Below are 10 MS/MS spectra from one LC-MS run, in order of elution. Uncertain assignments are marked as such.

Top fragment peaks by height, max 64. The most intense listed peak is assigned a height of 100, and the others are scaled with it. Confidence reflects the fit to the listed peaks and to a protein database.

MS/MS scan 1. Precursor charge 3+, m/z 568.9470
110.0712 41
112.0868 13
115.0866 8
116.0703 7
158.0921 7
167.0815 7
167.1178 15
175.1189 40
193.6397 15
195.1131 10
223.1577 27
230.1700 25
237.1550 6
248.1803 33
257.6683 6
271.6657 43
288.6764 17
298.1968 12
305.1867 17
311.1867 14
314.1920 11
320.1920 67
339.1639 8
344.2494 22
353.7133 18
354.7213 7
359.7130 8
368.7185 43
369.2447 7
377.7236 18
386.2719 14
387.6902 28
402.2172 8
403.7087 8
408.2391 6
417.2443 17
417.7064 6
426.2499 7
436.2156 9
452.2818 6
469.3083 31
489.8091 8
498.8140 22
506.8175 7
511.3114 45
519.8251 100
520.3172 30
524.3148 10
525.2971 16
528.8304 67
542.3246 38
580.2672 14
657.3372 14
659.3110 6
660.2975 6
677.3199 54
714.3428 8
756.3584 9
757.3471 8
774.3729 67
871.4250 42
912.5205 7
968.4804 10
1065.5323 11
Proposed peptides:
#1 [TMT6plex]-RSS[Phospho]PPPPPSGSSSR [high]
Peak annotations: 175.12 -> y1 | 436.22 -> y4 | 580.27 -> y6 | 677.32 -> y7 | 339.16 -> y7²⁺ | 774.37 -> y8 | 387.69 -> y8²⁺ | 871.43 -> y9 | 968.48 -> y10 | 1065.53 -> y11 | 386.27 -> b1 | 193.64 -> b1²⁺ | 237.16 -> b2²⁺ | 417.71 -> b5²⁺ | 158.09 -> y1-NH3 | 659.31 -> y7-H2O | 756.36 -> y8-H2O | 757.35 -> y8-NH3 | 542.32 -> b3-H3PO4 | 271.67 -> b3-H3PO4²⁺ | 320.19 -> b4-H3PO4²⁺ | 368.72 -> b5-H3PO4²⁺ | 417.24 -> b6-H3PO4²⁺ | 167.12 -> internal-PP-CO | 195.11 -> internal-PP | 112.09 -> immonium R-NH3 | 230.17 -> tag ion

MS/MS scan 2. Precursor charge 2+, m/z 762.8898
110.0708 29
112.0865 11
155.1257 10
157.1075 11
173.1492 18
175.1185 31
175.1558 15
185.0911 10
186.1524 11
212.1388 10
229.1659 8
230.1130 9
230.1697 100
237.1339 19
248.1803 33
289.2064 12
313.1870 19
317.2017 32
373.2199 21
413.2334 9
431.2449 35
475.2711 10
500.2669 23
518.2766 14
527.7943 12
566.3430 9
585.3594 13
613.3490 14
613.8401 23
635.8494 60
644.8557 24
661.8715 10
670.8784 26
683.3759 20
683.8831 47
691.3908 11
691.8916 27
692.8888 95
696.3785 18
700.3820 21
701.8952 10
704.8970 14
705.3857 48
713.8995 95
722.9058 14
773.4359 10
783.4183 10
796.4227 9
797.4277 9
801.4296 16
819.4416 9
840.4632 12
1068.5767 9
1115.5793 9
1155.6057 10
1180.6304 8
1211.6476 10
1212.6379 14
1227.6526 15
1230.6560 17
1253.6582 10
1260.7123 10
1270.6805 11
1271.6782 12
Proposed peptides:
#1 [TMT6plex]-SNSLS[Phospho]TPRPTR [very low]
#2 [TMT6plex]-SNSLST[Phospho]PRPTR [very low]
#3 [TMT6plex]-SNS[Phospho]LSTPRPTR [very low]
#4 [TMT6plex]-SNSLSTPRPT[Phospho]R [very low]
Too few site-determining ions to place the modification firmly.
Peak annotations, taking the likeliest candidate: 175.12 -> y1 | 373.22 -> y3 | 317.20 -> b1 | 431.24 -> b2 | 518.28 -> b3 | 157.11 -> y1-H2O | 413.23 -> b2-H2O | 500.27 -> b3-H2O | 613.35 -> b4-H2O | 700.38 -> b5-H3PO4 | 801.43 -> b6-H3PO4 | 527.79 -> b8-H3PO4²⁺ | 289.21 -> a1 | 713.90 -> precursor-H3PO4²⁺ | 112.09 -> immonium R-NH3 | 230.17 -> tag ion

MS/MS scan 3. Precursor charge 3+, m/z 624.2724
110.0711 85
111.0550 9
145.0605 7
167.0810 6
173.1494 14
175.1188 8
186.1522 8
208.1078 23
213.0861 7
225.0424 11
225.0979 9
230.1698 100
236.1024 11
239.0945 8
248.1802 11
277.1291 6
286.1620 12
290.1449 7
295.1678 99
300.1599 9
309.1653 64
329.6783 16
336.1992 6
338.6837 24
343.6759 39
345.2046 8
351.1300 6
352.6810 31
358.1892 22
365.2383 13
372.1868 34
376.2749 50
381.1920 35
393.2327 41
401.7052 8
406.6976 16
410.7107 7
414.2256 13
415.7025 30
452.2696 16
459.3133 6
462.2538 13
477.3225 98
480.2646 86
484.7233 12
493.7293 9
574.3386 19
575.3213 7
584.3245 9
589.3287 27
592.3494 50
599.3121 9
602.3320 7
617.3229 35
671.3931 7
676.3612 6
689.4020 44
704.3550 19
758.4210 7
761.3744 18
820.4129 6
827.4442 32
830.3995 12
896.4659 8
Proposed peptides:
#1 [TMT6plex]-YSHSGS[Phospho]SS[Phospho]PDTK[TMT6plex] [medium]
#2 [TMT6plex]-YSHSGS[Phospho]S[Phospho]SPDTK[TMT6plex] [very low]
#3 [TMT6plex]-YSHSGSS[Phospho]S[Phospho]PDTK[TMT6plex] [very low]
Too few site-determining ions to place the modification firmly.
Peak annotations, taking the likeliest candidate: 376.27 -> y1 | 477.32 -> y2 | 592.35 -> y3 | 689.40 -> y4 | 345.20 -> y4²⁺ | 393.23 -> b1 | 480.26 -> b2 | 617.32 -> b3 | 309.17 -> b3²⁺ | 704.36 -> b4 | 352.68 -> b4²⁺ | 761.37 -> b5 | 381.19 -> b5²⁺ | 459.31 -> y2-H2O | 574.34 -> y3-H2O | 575.32 -> y3-NH3 | 671.39 -> y4-H2O | 336.20 -> y4-H2O²⁺ | 758.42 -> y5-H3PO4 | 462.25 -> b2-H2O | 599.31 -> b3-H2O | 300.16 -> b3-H2O²⁺ | 343.68 -> b4-H2O²⁺ | 372.19 -> b5-H2O²⁺ | 830.40 -> b6-H3PO4 | 415.70 -> b6-H3PO4²⁺ | 365.24 -> a1 | 452.27 -> a2 | 589.33 -> a3 | 676.36 -> a4 | 145.06 -> internal-SG | 213.09 -> internal-PD | 225.10 -> internal-SH | 110.07 -> immonium H | 230.17 -> tag ion

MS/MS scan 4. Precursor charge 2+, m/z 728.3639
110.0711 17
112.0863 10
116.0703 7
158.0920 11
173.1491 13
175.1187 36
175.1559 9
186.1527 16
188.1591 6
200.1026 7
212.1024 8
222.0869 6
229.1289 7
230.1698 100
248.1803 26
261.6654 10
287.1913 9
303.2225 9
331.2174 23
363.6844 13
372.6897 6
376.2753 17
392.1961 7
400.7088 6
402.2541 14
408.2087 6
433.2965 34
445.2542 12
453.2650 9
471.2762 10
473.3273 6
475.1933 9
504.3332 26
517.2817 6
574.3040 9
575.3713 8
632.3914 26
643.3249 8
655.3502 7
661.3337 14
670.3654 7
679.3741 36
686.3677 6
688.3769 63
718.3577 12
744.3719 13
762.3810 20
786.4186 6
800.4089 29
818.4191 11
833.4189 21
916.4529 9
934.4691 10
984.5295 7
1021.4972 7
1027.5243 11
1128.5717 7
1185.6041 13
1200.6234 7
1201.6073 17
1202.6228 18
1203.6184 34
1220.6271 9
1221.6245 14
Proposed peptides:
#1 [TMT6plex]-TAS[Phospho]TNNIAQAR [medium]
#2 [TMT6plex]-TAST[Phospho]NNIAQAR [very low]
Too few site-determining ions to place the modification firmly.
Peak annotations, taking the likeliest candidate: 175.12 -> y1 | 445.25 -> y4 | 786.42 -> y7 | 331.22 -> b1 | 402.25 -> b2 | 158.09 -> y1-NH3 | 229.13 -> y2-NH3 | 655.35 -> y6-NH3 | 1027.52 -> y10-H3PO4 | 471.28 -> b3-H3PO4 | 686.37 -> b5-H3PO4 | 800.41 -> b6-H3PO4 | 984.53 -> b8-H3PO4 | 303.22 -> a1 | 679.37 -> precursor-H3PO4²⁺ | 112.09 -> immonium R-NH3 | 230.17 -> tag ion

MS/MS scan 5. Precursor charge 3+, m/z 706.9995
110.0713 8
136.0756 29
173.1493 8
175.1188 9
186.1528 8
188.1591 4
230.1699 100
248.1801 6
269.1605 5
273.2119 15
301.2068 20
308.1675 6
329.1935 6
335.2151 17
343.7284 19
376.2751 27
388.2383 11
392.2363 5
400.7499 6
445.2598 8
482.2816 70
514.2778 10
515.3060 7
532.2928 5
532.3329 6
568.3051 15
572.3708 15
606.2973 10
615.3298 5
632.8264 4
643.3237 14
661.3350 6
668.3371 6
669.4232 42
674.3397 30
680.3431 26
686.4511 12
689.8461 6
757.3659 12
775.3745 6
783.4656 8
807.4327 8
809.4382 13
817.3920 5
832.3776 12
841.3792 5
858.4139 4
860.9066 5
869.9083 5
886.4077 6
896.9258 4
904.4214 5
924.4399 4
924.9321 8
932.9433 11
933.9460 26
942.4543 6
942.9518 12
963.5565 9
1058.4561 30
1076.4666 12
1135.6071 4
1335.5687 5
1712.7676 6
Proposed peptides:
#1 [TMT6plex]-ASGS[Phospho]ENEGDYNPGRK[TMT6plex] [high]
Peak annotations: 376.28 -> y1 | 686.45 -> y4 | 343.73 -> y4²⁺ | 400.75 -> y5²⁺ | 963.56 -> y6 | 482.28 -> y6²⁺ | 1135.61 -> y8 | 568.31 -> y8²⁺ | 632.83 -> y9²⁺ | 689.85 -> y10²⁺ | 301.21 -> b1 | 388.24 -> b2 | 445.26 -> b3 | 572.37 -> y3-NH3 | 669.42 -> y4-NH3 | 335.22 -> y4-NH3²⁺ | 783.47 -> y5-NH3 | 392.24 -> y5-NH3²⁺ | 817.39 -> y13-H3PO4²⁺ | 860.91 -> y14-H3PO4²⁺ | 514.28 -> b4-H3PO4 | 643.32 -> b5-H3PO4 | 757.37 -> b6-H3PO4 | 886.41 -> b7-H3PO4 | 1058.46 -> b9-H3PO4 | 1335.57 -> b11-H3PO4 | 273.21 -> a1 | 674.34 -> precursor-H3PO4³⁺ | 136.08 -> immonium Y | 230.17 -> tag ion

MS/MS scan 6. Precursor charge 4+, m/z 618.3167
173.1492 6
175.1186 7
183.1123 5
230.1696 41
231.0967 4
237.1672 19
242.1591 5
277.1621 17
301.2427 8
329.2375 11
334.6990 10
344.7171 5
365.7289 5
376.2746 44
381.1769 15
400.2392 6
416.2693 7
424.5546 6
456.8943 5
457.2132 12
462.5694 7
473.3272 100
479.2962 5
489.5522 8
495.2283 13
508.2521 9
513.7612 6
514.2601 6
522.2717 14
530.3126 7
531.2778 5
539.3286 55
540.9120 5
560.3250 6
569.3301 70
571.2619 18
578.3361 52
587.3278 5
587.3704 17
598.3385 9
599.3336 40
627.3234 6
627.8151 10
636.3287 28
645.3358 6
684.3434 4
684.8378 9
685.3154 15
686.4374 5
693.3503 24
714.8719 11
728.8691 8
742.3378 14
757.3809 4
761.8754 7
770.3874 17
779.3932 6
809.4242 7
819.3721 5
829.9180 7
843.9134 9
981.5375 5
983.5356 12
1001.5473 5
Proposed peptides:
#1 [TMT6plex]-TSRRS[Phospho]EDLDNATEVNPK[TMT6plex] [fairly high]
#2 [TMT6plex]-TS[Phospho]RRSEDLDNATEVNPK[TMT6plex] [very low]
Too few site-determining ions to place the modification firmly.
Peak annotations, taking the likeliest candidate: 376.27 -> y1 | 473.33 -> y2 | 237.17 -> y2²⁺ | 587.37 -> y3 | 686.44 -> y4 | 365.73 -> b4²⁺ | 571.26 -> b7²⁺ | 381.18 -> b7³⁺ | 685.32 -> b9²⁺ | 457.21 -> b9³⁺ | 742.34 -> b10²⁺ | 495.23 -> b10³⁺ | 400.24 -> b2-H2O | 522.27 -> b7-H3PO4²⁺ | 636.33 -> b9-H3PO4²⁺ | 693.35 -> b10-H3PO4²⁺ | 728.87 -> b11-H3PO4²⁺ | 779.39 -> b12-H3PO4²⁺ | 819.37 -> b12-H2O²⁺ | 843.91 -> b13-H3PO4²⁺ | 231.10 -> internal-TE | 230.17 -> tag ion

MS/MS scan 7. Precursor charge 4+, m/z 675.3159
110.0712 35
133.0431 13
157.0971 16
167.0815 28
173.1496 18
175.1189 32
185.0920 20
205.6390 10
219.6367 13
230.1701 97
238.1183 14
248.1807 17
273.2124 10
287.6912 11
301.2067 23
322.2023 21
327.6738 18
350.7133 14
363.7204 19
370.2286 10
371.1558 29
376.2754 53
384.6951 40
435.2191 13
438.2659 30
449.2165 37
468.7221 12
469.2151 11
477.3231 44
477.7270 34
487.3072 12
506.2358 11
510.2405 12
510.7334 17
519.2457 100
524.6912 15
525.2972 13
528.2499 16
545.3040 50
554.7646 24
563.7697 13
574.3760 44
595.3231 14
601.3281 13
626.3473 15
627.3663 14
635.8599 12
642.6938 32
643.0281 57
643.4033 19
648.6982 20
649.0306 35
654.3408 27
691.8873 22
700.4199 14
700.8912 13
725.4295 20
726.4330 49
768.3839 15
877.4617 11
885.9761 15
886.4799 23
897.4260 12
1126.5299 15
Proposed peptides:
#1 [TMT6plex]-AHSENEGTALPSADSC[Carbamidomethyl]TS[Phospho]PTK[TMT6plex] [high]
Peak annotations: 376.28 -> y1 | 477.32 -> y2 | 574.38 -> y3 | 287.69 -> y3²⁺ | 301.21 -> b1 | 438.27 -> b2 | 219.64 -> b2²⁺ | 525.30 -> b3 | 654.34 -> b4 | 327.67 -> b4²⁺ | 768.38 -> b5 | 384.70 -> b5²⁺ | 897.43 -> b6 | 449.22 -> b6²⁺ | 477.73 -> b7²⁺ | 528.25 -> b8²⁺ | 1126.53 -> b9 | 563.77 -> b9²⁺ | 643.40 -> y4-H3PO4 | 322.20 -> y4-H3PO4²⁺ | 468.72 -> b7-H2O²⁺ | 469.22 -> b7-NH3²⁺ | 519.25 -> b8-H2O²⁺ | 554.76 -> b9-H2O²⁺ | 273.21 -> a1 | 626.35 -> a4 | 157.10 -> internal-PS-CO | 167.08 -> internal-PS-H2O | 185.09 -> internal-PS | 371.16 -> internal-PSAD | 110.07 -> immonium H | 133.04 -> immonium C(cam) | 230.17 -> tag ion

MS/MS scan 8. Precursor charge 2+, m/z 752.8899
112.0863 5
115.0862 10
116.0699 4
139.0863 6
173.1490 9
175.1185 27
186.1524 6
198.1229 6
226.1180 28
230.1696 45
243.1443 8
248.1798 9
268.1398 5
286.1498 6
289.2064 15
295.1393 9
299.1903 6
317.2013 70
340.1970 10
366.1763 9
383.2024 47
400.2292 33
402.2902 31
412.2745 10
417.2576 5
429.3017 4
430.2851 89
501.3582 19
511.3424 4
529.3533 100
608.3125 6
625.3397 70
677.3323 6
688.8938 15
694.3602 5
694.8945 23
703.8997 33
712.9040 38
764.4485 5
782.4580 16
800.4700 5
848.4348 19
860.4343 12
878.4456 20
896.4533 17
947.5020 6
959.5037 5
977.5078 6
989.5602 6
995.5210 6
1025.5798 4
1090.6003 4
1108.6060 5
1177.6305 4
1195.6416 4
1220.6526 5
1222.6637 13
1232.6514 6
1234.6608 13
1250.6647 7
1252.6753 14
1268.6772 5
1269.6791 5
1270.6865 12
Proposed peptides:
#1 [TMT6plex]-SIVPSS[Phospho]PQPQR [fairly high]
Peak annotations: 175.12 -> y1 | 400.23 -> y3 | 625.34 -> y5 | 317.20 -> b1 | 430.29 -> b2 | 529.35 -> b3 | 286.15 -> y2-NH3 | 383.20 -> y3-NH3 | 608.31 -> y5-NH3 | 694.36 -> y6-H3PO4 | 878.45 -> y8-H3PO4 | 1090.60 -> y10-H3PO4 | 412.27 -> b2-H2O | 511.34 -> b3-H2O | 782.46 -> b6-H3PO4 | 289.21 -> a1 | 402.29 -> a2 | 501.36 -> a3 | 703.90 -> precursor-H3PO4²⁺ | 198.12 -> internal-PQ-CO | 226.12 -> internal-PQ | 112.09 -> immonium R-NH3 | 230.17 -> tag ion

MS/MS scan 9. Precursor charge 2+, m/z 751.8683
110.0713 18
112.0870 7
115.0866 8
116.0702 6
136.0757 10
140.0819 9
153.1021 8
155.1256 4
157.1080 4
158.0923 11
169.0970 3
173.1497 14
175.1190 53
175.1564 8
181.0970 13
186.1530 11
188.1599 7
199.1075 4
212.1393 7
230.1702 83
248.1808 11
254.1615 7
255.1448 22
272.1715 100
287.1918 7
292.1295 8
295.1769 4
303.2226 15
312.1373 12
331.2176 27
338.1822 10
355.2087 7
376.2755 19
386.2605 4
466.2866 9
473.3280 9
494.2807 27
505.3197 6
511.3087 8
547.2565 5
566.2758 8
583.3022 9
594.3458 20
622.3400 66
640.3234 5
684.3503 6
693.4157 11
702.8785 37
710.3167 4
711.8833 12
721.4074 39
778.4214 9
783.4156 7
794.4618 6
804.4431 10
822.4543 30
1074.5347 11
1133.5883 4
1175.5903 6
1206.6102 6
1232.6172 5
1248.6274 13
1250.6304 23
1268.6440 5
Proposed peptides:
#1 [TMT6plex]-TYQVTPMT[Phospho]PR [high]
Peak annotations: 175.12 -> y1 | 272.17 -> y2 | 331.22 -> b1 | 494.28 -> b2 | 622.34 -> b3 | 721.41 -> b4 | 822.45 -> b5 | 157.11 -> y1-H2O | 158.09 -> y1-NH3 | 254.16 -> y2-H2O | 255.14 -> y2-NH3 | 355.21 -> y3-H3PO4 | 583.30 -> y5-H3PO4 | 684.35 -> y6-H3PO4 | 783.42 -> y7-H3PO4 | 1074.53 -> y9-H3PO4 | 804.44 -> b5-H2O | 1133.59 -> b8-H3PO4 | 303.22 -> a1 | 466.29 -> a2 | 594.35 -> a3 | 693.42 -> a4 | 794.46 -> a5 | 702.88 -> precursor-H3PO4²⁺ | 181.10 -> internal-TP-H2O | 199.11 -> internal-TP | 292.13 -> internal-YQ | 112.09 -> immonium R-NH3 | 136.08 -> immonium Y | 230.17 -> tag ion

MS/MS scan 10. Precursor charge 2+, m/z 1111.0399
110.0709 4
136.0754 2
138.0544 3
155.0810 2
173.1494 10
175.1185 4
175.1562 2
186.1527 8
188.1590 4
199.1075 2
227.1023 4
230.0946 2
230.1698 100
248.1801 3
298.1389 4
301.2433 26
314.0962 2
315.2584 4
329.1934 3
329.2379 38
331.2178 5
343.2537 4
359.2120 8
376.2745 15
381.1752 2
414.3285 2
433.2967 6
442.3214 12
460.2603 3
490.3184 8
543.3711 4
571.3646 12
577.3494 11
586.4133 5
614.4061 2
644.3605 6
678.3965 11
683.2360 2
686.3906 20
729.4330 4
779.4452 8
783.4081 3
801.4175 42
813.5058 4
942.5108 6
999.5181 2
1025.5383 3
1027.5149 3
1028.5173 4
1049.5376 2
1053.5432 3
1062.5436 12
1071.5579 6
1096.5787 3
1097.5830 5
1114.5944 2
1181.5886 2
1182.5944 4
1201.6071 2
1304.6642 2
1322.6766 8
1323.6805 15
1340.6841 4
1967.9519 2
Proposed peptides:
#1 [TMT6plex]-VLEDDPEAT[Phospho]YTTSGGK[TMT6plex] [high]
Peak annotations: 376.27 -> y1 | 433.30 -> y2 | 490.32 -> y3 | 577.35 -> y4 | 678.40 -> y5 | 779.45 -> y6 | 942.51 -> y7 | 329.24 -> b1 | 442.32 -> b2 | 571.36 -> b3 | 686.39 -> b4 | 801.42 -> b5 | 1027.51 -> b7 | 1025.54 -> y8-H3PO4 | 1096.58 -> y9-H3PO4 | 1322.68 -> y11-H3PO4 | 783.41 -> b5-H2O | 1181.59 -> b9-H3PO4 | 301.24 -> a1 | 414.33 -> a2 | 543.37 -> a3 | 999.52 -> a7 | 199.11 -> internal-PE-CO | 227.10 -> internal-PE | 298.14 -> internal-PEA | 136.08 -> immonium Y | 230.17 -> tag ion

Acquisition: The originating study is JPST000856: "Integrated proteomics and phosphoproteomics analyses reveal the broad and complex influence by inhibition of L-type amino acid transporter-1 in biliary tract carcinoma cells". The sample was sourced from Homo sapiens. Experimental condition: strain: HuCCT1; material: biliary tract cancer cells; extract: IMAC phosphopeptide enrichment. Protein digestion was performed with trypsin. Spectrometer: Q Exactive.